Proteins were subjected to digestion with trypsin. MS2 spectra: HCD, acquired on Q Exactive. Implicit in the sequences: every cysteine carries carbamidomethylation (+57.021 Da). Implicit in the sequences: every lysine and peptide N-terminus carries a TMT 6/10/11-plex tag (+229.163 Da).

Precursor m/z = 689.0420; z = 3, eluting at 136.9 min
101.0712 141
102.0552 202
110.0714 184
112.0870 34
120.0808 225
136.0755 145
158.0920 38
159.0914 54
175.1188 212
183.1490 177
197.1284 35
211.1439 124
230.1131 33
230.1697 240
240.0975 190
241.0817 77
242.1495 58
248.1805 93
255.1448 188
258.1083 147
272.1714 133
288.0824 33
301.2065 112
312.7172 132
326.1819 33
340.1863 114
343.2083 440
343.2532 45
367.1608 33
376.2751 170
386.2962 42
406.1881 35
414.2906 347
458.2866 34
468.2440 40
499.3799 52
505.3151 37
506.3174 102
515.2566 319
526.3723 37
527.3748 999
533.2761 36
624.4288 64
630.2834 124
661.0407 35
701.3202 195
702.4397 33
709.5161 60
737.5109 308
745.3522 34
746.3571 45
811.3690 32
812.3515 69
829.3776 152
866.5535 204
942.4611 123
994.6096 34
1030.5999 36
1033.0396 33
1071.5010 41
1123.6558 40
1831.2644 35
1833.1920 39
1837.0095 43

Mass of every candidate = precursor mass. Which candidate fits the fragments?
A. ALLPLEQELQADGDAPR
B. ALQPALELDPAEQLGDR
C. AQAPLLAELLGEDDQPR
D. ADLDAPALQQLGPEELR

The answer is A. Match counts for b and y ions: 17 for A, 3 for B, 5 for C and 2 for D.

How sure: very high, 99%
Peak assignments: 175.1188: y1; 272.1714: y2; 343.2083: y3; 515.2566: y5; 630.2834: y6; 701.3202: y7; 829.3776: y8; 942.4611: y9; 1071.5010: y10; 301.2065: b1; 414.2906: b2; 527.3748: b3; 624.4288: b4; 737.5109: b5; 866.5535: b6; 994.6096: b7; 1123.6558: b8; 158.0920: y1-NH3; 255.1448: y2-NH3; 326.1819: y3-NH3; 811.3690: y8-H2O; 812.3515: y8-NH3; 406.1881: y8-H2O²⁺; 386.2962: a2; 499.3799: a3; 709.5161: a5; 183.1490: int(LP-CO); 211.1439: int(LP); 230.1131: int(EQ-CO); 240.0975: int(EQ-H2O); 242.1495: int(LQ); 258.1083: int(EQ); 288.0824: int(DGD); 340.1863: int(PLE); 468.2440: int(PLEQ); 101.0712: Q immonium; 102.0552: E immonium; 112.0870: R-NH3 immonium; 230.1697: cleaved tag